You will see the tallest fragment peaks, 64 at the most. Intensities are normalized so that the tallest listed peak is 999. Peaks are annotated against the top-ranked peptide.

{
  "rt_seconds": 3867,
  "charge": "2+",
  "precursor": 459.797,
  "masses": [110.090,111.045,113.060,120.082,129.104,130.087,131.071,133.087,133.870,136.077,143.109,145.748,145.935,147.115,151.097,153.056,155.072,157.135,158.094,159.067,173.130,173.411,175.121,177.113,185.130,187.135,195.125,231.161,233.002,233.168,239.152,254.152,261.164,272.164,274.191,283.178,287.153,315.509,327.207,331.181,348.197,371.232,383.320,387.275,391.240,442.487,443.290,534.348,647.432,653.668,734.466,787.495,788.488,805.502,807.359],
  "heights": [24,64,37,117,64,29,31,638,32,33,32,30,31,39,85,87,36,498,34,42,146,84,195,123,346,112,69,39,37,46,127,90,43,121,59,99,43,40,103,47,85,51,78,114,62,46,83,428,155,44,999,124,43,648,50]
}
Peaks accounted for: 120.08 -> imm F, 157.14 -> a2, 158.09 -> y1-NH3, 175.12 -> y1, 185.13 -> b2, 233.17 -> int(LF-CO), 254.15 -> b3-H2O, 261.16 -> int(LF), 272.16 -> b3, 274.19 -> y2, 348.20 -> int(SLF), 387.28 -> y3, 534.35 -> y4, 647.43 -> y5, 734.47 -> y6, 787.50 -> y7-H2O, 805.50 -> y7
Candidate: IASLFLVR
Conf.: secure, 99%
Modified residues: none
Formula: C44H75N11O10
Share of listed intensity explained: 59%
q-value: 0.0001

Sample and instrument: The proteins were cleaved with trypsin. MS instrument: Orbitrap Fusion | fragmentation: HCD.